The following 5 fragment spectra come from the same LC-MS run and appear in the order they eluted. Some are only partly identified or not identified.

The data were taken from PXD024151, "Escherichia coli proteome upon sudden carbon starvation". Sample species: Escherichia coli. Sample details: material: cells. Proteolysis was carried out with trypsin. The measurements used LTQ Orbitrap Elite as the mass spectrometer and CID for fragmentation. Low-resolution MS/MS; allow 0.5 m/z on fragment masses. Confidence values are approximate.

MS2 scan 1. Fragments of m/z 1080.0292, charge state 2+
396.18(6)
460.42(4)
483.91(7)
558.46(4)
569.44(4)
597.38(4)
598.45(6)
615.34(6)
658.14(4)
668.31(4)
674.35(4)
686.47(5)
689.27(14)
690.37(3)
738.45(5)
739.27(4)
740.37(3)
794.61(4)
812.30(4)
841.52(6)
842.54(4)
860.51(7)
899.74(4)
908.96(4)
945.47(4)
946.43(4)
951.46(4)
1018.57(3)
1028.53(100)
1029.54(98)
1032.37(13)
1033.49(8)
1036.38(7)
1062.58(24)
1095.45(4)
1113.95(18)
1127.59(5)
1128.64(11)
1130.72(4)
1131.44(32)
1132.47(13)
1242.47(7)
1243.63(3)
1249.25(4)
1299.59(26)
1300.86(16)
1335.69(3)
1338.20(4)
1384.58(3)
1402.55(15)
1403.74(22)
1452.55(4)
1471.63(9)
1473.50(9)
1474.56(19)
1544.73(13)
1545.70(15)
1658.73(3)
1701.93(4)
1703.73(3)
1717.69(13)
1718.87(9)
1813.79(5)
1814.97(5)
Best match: SVDEAIAACGDVPEIMVIGGGR [confident, 99%]
Precursor error: +1.9 ppm
Cleavages seen: 10 of 21
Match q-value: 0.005
From protein: Dihydrofolate reductase (folA, P0ABQ4)
Peaks accounted for:
m/z 615.34: b6
m/z 668.31: b7-H2O
m/z 689.27: y7
m/z 690.37: y7 iso1
m/z 1028.53: y10
m/z 1032.37: b11
m/z 1033.49: b11 iso1
m/z 1036.38: y21²⁺
m/z 1127.59: y11
m/z 1131.44: b12
m/z 1132.47: b12 iso1
m/z 1242.47: y12
m/z 1243.63: y12 iso1
m/z 1299.59: y13
m/z 1384.58: y14-H2O
m/z 1402.55: y14
m/z 1452.55: b15-H2O
m/z 1473.50: y15
m/z 1544.73: y16
m/z 1813.79: b18
m/z 1814.97: b18 iso1

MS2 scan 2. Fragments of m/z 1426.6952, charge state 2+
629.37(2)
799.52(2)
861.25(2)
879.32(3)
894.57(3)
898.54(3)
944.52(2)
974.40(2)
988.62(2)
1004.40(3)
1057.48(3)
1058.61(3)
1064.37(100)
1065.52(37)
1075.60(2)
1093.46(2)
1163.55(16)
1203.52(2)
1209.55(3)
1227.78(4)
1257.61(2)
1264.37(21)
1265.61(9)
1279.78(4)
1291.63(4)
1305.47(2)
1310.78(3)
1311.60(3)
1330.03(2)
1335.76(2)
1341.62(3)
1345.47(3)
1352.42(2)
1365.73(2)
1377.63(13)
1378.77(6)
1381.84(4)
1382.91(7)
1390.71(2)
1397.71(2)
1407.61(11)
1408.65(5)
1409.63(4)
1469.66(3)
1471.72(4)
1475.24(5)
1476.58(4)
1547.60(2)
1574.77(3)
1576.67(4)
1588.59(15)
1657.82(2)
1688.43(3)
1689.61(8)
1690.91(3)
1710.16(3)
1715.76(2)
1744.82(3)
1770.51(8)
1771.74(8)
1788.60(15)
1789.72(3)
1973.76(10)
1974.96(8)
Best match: TAEDYLGEPVTEAVITVPAYFN[-17.0265]DAQR [doubtful, 30%]; or TAEDYLGEPVTEAVITVPAYFNDAQ[-17.0265]R [doubtful, 5%]; or other [leaning, 65%]
Peaks accounted for, assuming the first:
m/z 861.25: b8-H2O
m/z 1057.48: b10-H2O
m/z 1058.61: b10-H2O iso1
m/z 1064.37: y9
m/z 1065.52: y9 iso1
m/z 1163.55: y10
m/z 1264.37: y11
m/z 1305.47: b12
m/z 1377.63: y12
m/z 1378.77: y12 iso1
m/z 1476.58: y13
m/z 1547.60: y14
m/z 1588.59: b15
m/z 1689.61: b16
m/z 1770.51: b17-H2O
m/z 1788.60: b17
m/z 1789.72: b17 iso1
m/z 1973.76: y18
m/z 1974.96: y18 iso1

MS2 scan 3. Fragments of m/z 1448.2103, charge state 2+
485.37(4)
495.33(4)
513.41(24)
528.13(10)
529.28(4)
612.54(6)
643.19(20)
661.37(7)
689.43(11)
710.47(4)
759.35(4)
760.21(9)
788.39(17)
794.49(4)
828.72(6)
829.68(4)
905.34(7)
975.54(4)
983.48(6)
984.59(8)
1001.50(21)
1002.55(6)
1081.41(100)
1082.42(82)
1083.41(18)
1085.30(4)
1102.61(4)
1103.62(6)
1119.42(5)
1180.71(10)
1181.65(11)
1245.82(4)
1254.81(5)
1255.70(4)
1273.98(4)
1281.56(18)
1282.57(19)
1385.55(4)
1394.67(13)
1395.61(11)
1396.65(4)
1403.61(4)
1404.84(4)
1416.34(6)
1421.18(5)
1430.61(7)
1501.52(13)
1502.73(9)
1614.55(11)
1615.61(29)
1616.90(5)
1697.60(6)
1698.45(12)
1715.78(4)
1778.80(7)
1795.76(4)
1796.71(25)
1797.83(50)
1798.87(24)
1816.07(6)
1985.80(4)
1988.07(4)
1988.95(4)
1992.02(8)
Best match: [+26.0157]-TAEDYLGEPVTEAVITVPAYFNDAQR [tentative, 40%]; or other [tentative, 60%]
Peaks accounted for:
m/z 905.34: b8
m/z 984.59: y8
m/z 1081.41: y9
m/z 1082.42: y9 iso1
m/z 1180.71: y10
m/z 1281.56: y11
m/z 1394.67: y12
m/z 1395.61: y12 iso1
m/z 1501.52: b14
m/z 1614.55: b15
m/z 1715.78: b16
m/z 1796.71: b17-H2O
m/z 1797.83: b17-NH3
m/z 1798.87: b17-NH3 iso1

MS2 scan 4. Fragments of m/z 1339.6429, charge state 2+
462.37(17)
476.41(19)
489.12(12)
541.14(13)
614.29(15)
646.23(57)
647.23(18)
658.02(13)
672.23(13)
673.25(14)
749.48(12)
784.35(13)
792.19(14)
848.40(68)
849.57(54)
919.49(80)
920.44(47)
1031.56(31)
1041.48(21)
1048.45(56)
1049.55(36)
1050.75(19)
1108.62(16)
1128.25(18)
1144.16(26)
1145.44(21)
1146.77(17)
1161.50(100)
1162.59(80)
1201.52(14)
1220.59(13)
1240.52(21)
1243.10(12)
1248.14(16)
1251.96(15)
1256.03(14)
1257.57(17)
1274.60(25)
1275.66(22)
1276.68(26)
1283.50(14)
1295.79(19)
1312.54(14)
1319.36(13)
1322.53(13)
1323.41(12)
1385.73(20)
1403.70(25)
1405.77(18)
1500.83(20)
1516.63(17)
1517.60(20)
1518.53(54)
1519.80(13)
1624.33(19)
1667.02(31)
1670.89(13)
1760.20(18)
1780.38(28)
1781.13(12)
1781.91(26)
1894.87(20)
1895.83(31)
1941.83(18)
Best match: IENQEGLNN[+0.9840]FDEILEASDGIMVAR [doubtful, 35%]; or IENQEGLN[+0.9840]NFDEILEASDGIMVAR [doubtful, 25%]; or other [tentative, 40%]
Peaks accounted for, assuming the first:
m/z 614.29: b5
m/z 646.23: y6
m/z 647.23: y6 iso1
m/z 784.35: b7
m/z 848.40: y8
m/z 919.49: y9
m/z 920.44: y9 iso1
m/z 1048.45: y10
m/z 1049.55: y10 iso1
m/z 1161.50: y11
m/z 1162.59: y11 iso1
m/z 1257.57: b11-H2O or y12-NH3
m/z 1274.60: y12
m/z 1275.66: y12 iso1
m/z 1283.50: y23²⁺
m/z 1385.73: y13-H2O
m/z 1403.70: y13
m/z 1517.60: b13
m/z 1518.53: y14
m/z 1894.87: y17

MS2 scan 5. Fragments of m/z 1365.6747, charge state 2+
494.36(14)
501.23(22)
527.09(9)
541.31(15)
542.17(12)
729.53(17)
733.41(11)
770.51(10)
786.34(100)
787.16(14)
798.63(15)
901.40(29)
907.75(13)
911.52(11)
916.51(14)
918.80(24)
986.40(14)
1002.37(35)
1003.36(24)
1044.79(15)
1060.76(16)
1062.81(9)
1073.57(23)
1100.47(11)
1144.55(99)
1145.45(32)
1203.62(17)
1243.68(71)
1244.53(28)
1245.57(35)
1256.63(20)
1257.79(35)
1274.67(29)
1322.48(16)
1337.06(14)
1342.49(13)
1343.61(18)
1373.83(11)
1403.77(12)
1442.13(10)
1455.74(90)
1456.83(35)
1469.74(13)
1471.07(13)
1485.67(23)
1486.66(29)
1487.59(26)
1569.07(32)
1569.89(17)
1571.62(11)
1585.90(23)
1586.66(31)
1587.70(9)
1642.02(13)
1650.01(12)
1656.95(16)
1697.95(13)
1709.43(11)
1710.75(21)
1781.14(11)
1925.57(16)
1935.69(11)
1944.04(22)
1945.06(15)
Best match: no confident match